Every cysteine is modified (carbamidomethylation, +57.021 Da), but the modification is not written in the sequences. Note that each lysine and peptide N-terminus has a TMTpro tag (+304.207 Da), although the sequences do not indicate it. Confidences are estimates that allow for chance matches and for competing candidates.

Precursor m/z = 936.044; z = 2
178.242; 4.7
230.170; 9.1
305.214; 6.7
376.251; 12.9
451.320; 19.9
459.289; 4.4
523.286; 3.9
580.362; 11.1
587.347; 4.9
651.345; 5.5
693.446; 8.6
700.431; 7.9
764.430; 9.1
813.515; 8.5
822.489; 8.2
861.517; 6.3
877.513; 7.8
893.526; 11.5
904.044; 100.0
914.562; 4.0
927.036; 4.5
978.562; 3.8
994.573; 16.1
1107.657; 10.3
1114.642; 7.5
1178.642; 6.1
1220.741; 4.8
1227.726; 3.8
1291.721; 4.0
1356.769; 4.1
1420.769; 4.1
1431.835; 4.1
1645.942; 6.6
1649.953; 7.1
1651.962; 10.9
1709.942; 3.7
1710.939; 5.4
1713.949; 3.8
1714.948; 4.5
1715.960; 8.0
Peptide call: AM[Oxidation]QLLTAEIEK (99%)
Elemental formula: C70[13C]14H145N15[15N]4O25S | Theoretical neutral mass: 1870.0731 Da | Bonds covered: 10 of 10 | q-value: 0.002 | Source protein: KH domain-containing, RNA-binding, signal transduction-associated protein 1 (KHDRBS1, Q07666) | Position in protein: 121-131 | Species: Homo sapiens | Peptide ends: one end was not made by the enzyme | Order taken from the database: none
Fragment ions: 305.214 (tag ion); 376.251 (b1); 451.320 (y1); 459.289 (b2-CH4SO); 523.286 (b2); 580.362 (y2); 587.347 (b3-CH4SO); 651.345 (b3); 693.446 (y3); 700.431 (b4-CH4SO); 764.430 (b4); 813.515 (b5-CH4SO); 822.489 (y4); 877.513 (b5); 893.526 (y5); 904.044 (p-CH4SO++); 914.562 (b6-CH4SO); 927.036 (p-H2O++); 978.562 (b6); 994.573 (y6); 1107.657 (y7); 1114.642 (b8-CH4SO); 1178.642 (b8); 1220.741 (y8); 1227.726 (b9-CH4SO); 1291.721 (b9); 1356.769 (b10-CH4SO); 1420.769 (b10); 1431.835 (y10-CH4SO)

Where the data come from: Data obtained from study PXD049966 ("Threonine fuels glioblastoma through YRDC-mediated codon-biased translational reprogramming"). Sampled organism(s): Homo sapiens. Sample details: strain: GSC456; material: glioblastoma stem cells; health: glioblastoma; fraction: 04. Proteins were cut into peptides with trypsin. Recorded with HCD fragmentation (instrument: Orbitrap Fusion Lumos).